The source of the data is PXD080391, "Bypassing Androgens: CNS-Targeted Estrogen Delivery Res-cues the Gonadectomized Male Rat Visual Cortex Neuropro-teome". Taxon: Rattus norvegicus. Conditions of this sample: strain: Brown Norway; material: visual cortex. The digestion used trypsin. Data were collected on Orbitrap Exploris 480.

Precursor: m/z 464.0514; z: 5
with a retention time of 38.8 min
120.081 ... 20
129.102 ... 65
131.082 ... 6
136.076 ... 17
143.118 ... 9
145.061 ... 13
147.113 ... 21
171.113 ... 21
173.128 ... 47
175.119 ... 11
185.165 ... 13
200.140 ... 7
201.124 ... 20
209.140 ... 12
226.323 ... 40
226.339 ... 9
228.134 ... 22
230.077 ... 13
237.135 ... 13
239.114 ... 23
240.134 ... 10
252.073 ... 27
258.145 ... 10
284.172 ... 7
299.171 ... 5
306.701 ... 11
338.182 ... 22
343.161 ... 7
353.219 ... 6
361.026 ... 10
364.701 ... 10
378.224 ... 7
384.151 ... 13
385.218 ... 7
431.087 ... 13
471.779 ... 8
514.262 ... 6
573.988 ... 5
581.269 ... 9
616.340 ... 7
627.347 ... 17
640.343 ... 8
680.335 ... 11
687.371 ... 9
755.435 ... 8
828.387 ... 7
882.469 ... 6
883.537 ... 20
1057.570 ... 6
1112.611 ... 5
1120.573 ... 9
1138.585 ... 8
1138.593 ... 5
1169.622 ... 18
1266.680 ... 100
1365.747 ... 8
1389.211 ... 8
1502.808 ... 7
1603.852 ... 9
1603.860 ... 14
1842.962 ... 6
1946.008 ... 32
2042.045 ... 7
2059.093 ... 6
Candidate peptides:
#1 IGSLDNITHVPGGGN(+0.98)KKIETHK	95%
PTMs: deamidation on N15 | Molecular formula: C100H166N30O33 | Calculated monoisotopic mass: 2315.2234 Da | Share of listed intensity explained: 49% | Cleavages seen: 16 of 21 | Order taken from the database: I1-G2, D5-I7, G13-N15
Marked peaks:
129.102: y1-H2O
143.118: a2
147.113: y1
171.113: b2
230.077: int. GGN(+0.98)
240.134: b3-H2O
258.145: b3
284.172: y2
338.182: int. THV
343.161: int. LDN
353.219: b4-H2O
378.224: y6(2+)
384.151: int. PGGGN(+0.98)
385.218: y3
514.262: y4
627.347: y5
755.435: y6
883.537: y7
1112.611: y10
1169.622: y11
1266.680: y12
1365.747: y13
1502.808: y14
1603.852: y15
1946.008: y18
2059.093: y19